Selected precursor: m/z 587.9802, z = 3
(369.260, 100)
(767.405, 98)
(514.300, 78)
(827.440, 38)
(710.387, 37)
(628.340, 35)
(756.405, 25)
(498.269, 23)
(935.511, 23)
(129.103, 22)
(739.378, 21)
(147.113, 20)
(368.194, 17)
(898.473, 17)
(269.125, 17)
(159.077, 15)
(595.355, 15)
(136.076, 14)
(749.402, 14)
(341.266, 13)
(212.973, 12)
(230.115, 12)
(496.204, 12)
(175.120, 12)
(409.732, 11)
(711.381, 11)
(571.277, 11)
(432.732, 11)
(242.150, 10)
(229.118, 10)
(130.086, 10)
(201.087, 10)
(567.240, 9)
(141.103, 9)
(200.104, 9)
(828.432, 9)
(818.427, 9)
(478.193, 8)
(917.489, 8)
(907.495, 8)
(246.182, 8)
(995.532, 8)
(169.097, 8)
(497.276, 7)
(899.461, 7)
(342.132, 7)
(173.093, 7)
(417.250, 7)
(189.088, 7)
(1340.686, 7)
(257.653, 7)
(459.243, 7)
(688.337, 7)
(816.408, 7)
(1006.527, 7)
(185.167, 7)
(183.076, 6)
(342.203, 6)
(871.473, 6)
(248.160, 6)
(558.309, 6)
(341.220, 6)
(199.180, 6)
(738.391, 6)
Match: RVIPEDGPAAQNPGNVK
Confidence in the match: 0.99
Runners-up: n/a
PTMs: none | Molecular formula: C75H124N24O25 | Precursor mass error: +1.0 ppm | Bonds covered: 12 of 16 | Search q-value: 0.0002 | Measured neutral mass: 1760.919 Da | Cleavage: one end was not made by the enzyme
Explained peaks:
| m/z | ion |
|---|---|
| 147.113 | y1 |
| 246.182 | y2 |
| 417.250 | y4 |
| 514.300 | y5 |
| 257.653 | y5++ |
| 628.340 | y6 |
| 756.405 | y7 |
| 827.440 | y8 |
| 898.473 | y9 |
| 995.532 | y10 |
| 498.269 | y10++ |
| 369.260 | b3 |
| 595.355 | b5 |
| 710.387 | b6 |
| 767.405 | b7 |
| 432.732 | b8++ |
| 935.511 | b9 |
| 1006.527 | b10 |
| 129.103 | y1-H2O |
| 130.086 | y1-NH3 |
| 497.276 | y5-NH3 |
| 739.378 | y7-NH3 |
| 688.337 | y14-H2O++ |
| 749.402 | b7-H2O |
| 917.489 | b9-H2O |
| 459.243 | b9-H2O++ |
| 341.266 | a3 |
| 141.103 | internal-PA-CO |
| 169.097 | internal-PA |
| 200.104 | internal-AQ |
| 269.125 | internal-NPG |
| 342.132 | internal-PED |
| 368.194 | internal-PAAQ |
| 496.204 | internal-PEDGP |
| 567.240 | internal-PEDGPA |

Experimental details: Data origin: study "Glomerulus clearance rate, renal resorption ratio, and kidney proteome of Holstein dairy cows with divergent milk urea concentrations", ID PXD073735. The specimen is from Bos taurus. Sample details: strain: German Holstein; material: kidney cortex and medulla; medium: total mixed ration, 15% crude protein. The sample was digested using trypsin. Instrument used: Q Exactive HF.